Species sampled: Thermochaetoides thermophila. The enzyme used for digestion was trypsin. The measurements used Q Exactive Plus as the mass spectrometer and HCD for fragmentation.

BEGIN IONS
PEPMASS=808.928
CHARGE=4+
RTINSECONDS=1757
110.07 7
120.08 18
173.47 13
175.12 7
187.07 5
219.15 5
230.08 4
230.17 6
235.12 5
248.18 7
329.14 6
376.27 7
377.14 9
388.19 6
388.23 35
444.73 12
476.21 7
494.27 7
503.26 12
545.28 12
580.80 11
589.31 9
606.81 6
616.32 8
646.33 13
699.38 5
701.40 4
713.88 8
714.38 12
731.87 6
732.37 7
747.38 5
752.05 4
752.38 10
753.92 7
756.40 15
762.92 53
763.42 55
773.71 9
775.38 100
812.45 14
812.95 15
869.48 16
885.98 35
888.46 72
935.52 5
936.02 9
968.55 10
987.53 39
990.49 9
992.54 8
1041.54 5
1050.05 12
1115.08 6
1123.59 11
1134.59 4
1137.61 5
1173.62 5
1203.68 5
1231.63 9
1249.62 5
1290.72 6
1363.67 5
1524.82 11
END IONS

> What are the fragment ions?
1203.68 y12, 1290.72 y13, 714.38 y14(2+), 1524.82 y15, 762.92 y15(2+), 812.45 y16(2+), 885.98 y17(2+), 935.52 y18(2+), 992.54 y19(2+), 1050.05 y20(2+), 1123.59 y21(2+), 589.31 b4, 646.33 b5, 775.38 b6, 888.46 b7, 987.53 b8, 1134.59 b9, 1249.62 b10, 1363.67 b11, 753.92 y15-18(2+), 1041.54 y20-17(2+), 1115.08 y21-17(2+), 747.38 a6, 187.07 int GE, 230.08 int DN, 235.12 int PH, 329.14 int DNV, 377.14 int FDN, 476.21 int VFDN, 110.07 Imm-H, 120.08 Imm-F, 230.17 tag ion, 763.42 y15(2+) iso1, 812.95 y16(2+) iso1, 936.02 y18(2+) iso1

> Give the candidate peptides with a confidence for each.
[TMT6plex]-GSNTGELVFDNVFVPHSHVLGPVNGGVRV - 99%